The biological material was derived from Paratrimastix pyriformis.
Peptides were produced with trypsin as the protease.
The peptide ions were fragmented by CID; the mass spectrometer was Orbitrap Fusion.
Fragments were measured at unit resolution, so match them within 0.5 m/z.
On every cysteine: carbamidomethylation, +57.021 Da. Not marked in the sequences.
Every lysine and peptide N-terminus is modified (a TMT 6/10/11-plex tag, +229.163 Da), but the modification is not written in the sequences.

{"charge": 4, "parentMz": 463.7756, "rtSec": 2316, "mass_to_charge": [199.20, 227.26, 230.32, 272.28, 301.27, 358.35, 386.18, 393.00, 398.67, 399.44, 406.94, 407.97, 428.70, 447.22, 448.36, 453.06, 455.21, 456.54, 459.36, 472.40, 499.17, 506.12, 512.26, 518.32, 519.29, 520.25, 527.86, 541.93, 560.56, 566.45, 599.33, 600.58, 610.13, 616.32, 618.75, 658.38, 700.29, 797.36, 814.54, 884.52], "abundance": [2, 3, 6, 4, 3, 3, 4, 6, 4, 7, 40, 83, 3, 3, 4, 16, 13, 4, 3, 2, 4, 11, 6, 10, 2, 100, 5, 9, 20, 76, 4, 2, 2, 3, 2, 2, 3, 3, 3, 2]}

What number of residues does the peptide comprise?
It contains 13 residues.

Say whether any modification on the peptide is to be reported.
Modifications to report: none.

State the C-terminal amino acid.
R, arginine.

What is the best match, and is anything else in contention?
#1 AGPKPEPTSTRPR (99%)

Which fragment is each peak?
272.28 = y2+, 616.32 = y5+, 814.54 = y7+, 407.97 = y7++, 472.40 = y8++, 518.32 = y12+++, 301.27 = b1+, 358.35 = b2+, 406.94 = b4++, 520.25 = b6++, 455.21 = b3+ or b5++

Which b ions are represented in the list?
b1, b2, b4 and b6.

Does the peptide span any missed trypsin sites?
The peptide contains none.

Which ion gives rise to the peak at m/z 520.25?
The ion b6++ gives the peak at m/z 520.25; it corresponds to the first 6 residues (AGPKPE), charge 2+.